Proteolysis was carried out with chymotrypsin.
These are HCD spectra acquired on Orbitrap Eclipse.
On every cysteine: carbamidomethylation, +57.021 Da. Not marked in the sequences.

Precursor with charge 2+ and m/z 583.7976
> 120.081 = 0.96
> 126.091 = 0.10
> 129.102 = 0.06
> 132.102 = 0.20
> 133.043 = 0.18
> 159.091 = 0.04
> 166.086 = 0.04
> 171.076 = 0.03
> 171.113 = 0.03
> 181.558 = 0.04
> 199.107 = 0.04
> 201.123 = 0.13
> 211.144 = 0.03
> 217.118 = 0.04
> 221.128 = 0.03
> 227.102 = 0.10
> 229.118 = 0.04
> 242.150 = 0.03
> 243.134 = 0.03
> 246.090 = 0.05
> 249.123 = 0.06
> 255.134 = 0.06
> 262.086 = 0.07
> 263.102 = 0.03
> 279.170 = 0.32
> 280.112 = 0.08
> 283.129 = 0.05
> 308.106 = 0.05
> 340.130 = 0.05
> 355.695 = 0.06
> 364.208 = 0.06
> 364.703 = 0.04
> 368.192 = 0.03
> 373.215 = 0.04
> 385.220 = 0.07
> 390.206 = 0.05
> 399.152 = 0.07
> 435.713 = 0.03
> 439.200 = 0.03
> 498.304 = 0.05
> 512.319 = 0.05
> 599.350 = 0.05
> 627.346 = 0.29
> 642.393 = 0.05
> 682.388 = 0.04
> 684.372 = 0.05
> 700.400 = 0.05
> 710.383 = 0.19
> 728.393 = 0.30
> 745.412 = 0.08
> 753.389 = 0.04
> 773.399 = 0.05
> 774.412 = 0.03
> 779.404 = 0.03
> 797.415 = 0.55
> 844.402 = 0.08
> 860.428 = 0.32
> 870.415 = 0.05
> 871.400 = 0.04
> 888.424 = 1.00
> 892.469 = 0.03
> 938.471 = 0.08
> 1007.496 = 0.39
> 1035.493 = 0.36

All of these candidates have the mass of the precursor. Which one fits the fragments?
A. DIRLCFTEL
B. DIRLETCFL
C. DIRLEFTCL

Pick B, DIRLETCFL.

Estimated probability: 99%
Interpreted peaks: 888.424 is b7, 120.081 is imm. F, 1007.496 is a8, 1035.493 is b8, 860.428 is a7, 279.170 is y2, 728.393 is b6, 627.346 is b5, 132.102 is y1, 710.383 is b6-H2O, 133.043 is imm. C(cam), 201.123 is a2, 938.471 is y7, 280.112 is int. CF-CO, 385.220 is b3, 262.086 is int. TC, 355.695 is b6-H2O^2, 599.350 is a5, 512.319 is int. IRLE, 700.400 is a6, 308.106 is int. CF, 870.415 is b7-H2O, 498.304 is b4, 364.703 is b6^2, 871.400 is b7-NH3, 229.118 is b2, 439.200 is y3, 243.134 is int. LE, 368.192 is b3-NH3, 435.713 is b7-H2O^2